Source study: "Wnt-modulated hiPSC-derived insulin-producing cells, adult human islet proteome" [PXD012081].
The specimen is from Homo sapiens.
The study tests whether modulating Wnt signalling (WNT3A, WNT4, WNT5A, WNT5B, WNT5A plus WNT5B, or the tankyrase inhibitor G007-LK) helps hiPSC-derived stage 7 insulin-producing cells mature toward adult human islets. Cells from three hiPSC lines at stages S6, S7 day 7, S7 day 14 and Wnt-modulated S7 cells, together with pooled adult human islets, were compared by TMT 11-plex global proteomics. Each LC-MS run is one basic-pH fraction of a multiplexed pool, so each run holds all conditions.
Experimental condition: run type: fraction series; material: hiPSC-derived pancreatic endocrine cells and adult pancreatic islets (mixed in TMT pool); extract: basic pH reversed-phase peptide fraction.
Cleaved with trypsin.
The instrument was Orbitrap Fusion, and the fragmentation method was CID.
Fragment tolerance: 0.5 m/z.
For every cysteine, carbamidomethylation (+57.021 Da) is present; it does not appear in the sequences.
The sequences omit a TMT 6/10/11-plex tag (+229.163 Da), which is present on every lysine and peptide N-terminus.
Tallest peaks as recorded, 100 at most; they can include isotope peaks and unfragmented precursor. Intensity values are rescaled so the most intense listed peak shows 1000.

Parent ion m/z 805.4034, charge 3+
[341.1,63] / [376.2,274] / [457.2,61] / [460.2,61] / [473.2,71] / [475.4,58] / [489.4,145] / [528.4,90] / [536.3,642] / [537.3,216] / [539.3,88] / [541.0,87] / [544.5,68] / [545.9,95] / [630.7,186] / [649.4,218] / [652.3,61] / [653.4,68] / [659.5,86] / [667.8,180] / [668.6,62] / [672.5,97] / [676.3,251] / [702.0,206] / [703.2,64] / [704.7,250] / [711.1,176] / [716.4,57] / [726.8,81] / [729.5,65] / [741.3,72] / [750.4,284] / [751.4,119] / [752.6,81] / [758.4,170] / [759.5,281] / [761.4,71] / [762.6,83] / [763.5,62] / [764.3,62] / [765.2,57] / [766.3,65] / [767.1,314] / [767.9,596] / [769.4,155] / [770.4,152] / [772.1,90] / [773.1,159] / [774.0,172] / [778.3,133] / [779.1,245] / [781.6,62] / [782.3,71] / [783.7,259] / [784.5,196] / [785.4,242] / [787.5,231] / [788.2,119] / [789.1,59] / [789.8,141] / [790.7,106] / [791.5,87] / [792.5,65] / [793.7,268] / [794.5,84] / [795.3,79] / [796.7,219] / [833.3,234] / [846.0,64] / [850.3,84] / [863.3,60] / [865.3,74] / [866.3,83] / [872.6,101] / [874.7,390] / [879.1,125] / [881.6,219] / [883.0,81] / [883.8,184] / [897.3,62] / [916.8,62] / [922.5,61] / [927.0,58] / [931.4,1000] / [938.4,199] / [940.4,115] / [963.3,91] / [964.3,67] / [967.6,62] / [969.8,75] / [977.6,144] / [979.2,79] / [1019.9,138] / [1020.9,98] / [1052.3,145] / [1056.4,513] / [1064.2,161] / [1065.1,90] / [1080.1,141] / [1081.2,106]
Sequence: NISQCM(+15.99)TPDQLMTLCK (95%)
PTMs: oxidation on M6 | Elemental formula: C94[13C]8H174N24[15N]2O32S4 | Share of listed intensity explained: 28% | Bond coverage: 8 of 15 | Protein: HEAT repeat-containing protein 3 (HEATR3, Q7Z4Q2) | Organism: Homo sapiens | Precursor neutral mass: 2413.188 Da | Residues whose order the peaks leave open: N1-I2, S3-T7, P8-Q10
What each peak is: 376.2 -> y1, 457.2 -> b2, 536.3 -> y2, 537.3 -> y2 isotope, 649.4 -> y3, 667.8 -> y9^2, 711.1 -> b10^2, 750.4 -> y4, 751.4 -> y4 isotope, 767.1 -> b11^2, 874.7 -> b13-18^2, 881.6 -> y5, 931.4 -> b14-18^2, 1019.9 -> b15^2